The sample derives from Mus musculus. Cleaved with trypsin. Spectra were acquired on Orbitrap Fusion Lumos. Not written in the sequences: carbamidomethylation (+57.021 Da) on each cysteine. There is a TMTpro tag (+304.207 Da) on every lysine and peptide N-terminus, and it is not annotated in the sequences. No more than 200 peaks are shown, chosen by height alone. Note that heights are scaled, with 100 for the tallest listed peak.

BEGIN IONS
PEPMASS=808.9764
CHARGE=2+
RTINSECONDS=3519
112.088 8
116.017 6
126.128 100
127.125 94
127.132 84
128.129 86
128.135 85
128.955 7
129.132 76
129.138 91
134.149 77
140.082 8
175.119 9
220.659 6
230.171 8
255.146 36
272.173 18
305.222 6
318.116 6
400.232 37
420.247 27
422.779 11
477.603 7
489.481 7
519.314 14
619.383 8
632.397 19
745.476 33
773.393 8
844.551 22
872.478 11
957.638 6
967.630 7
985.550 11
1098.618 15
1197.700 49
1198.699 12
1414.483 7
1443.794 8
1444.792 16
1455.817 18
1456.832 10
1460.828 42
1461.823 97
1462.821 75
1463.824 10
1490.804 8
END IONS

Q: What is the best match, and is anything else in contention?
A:
* DVLLVLMEGAPR - 99%

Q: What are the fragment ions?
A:
y1+	175.119
y2+	272.173
y4+	400.232
y7+	773.393
y8+	872.478
y9+	985.550
y10+	1098.618
y11+	1197.700
b1+	420.247
b2+	519.314
b3+	632.397
b4+	745.476
b5+	844.551
b6+	957.638
y2-NH3+	255.146
internal MEG	318.116
R-NH3 immonium	112.088
reporter	126.128
reporter	127.125
reporter	127.132
reporter	128.129
reporter	128.135
reporter	129.132
reporter	129.138
reporter	134.149
y11+ isotope	1198.699

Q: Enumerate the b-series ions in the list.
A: b1, b2, b3, b4, b5 and b6.

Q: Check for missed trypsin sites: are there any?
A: No missed cleavages.

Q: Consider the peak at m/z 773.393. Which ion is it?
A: Assignment for m/z 773.393: y7+, i.e. the last 7 residues (LMEGAPR), charge 1+.